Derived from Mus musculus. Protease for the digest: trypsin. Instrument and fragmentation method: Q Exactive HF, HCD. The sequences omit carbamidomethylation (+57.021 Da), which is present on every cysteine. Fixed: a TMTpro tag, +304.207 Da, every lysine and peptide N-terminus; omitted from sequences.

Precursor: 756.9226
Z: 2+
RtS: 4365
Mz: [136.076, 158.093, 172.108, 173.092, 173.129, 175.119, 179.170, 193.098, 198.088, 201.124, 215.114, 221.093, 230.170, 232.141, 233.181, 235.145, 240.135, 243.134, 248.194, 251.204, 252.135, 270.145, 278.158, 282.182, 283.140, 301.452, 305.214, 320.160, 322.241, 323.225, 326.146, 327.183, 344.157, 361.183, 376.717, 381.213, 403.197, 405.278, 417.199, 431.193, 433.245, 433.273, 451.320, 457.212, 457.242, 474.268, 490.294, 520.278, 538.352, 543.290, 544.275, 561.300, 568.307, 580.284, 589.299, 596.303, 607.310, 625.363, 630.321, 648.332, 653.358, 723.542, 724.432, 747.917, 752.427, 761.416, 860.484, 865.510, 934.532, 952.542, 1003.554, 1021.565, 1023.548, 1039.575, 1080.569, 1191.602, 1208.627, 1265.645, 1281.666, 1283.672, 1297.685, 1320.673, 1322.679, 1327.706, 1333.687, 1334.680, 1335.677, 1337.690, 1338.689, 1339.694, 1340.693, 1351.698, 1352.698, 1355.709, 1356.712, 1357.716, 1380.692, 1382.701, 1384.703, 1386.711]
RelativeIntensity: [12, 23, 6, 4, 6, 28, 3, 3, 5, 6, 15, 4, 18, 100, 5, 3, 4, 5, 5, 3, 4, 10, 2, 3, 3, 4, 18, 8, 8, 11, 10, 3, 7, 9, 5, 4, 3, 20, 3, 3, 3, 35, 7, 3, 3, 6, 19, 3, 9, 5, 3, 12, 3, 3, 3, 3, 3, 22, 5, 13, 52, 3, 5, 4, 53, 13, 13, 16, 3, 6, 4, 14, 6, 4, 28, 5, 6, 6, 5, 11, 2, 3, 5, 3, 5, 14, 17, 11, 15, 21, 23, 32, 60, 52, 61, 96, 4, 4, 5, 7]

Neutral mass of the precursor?
It is 1511.831 Da, since (m/z − 1.00728) × 2 gives that value.

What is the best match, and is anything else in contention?
1) QGYVLSSIEGR 99%

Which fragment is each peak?
136.076: imm(Y) | 158.093: y1-NH3 | 173.129: internal LS-CO | 175.119: y1 | 193.098: internal GY-CO | 201.124: internal LS | 215.114: y2-NH3 | 221.093: internal GY | 232.141: y2 | 243.134: internal IE | 305.214: tag ion | 320.160: internal GYV | 344.157: y3-NH3 | 361.183: y3 | 381.213: y7++ | 405.278: a1 | 417.199: internal SSIE | 433.245: internal GYVL | 433.273: b1 | 457.242: y4-NH3 | 474.268: y4 | 490.294: b2 | 543.290: y5-H2O | 544.275: y5-NH3 | 561.300: y5 | 625.363: a3 | 630.321: y6-H2O | 648.332: y6 | 653.358: b3 | 724.432: a4 | 747.917: p-H2O++ | 752.427: b4 | 761.416: y7 | 860.484: y8 | 865.510: b5 | 934.532: b6-H2O | 952.542: b6 | 1021.565: b7-H2O | 1023.548: y9 | 1039.575: b7 | 1080.569: y10

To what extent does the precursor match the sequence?
The mass error is +2.5 ppm, as the calculated m/z is 756.9207.

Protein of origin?
Mitotic checkpoint protein BUB3 (Bub3, Q9WVA3), residues 192 to 202.

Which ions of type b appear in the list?
b1, b2, b3, b4, b5, b6 and b7.

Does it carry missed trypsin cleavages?
There are none.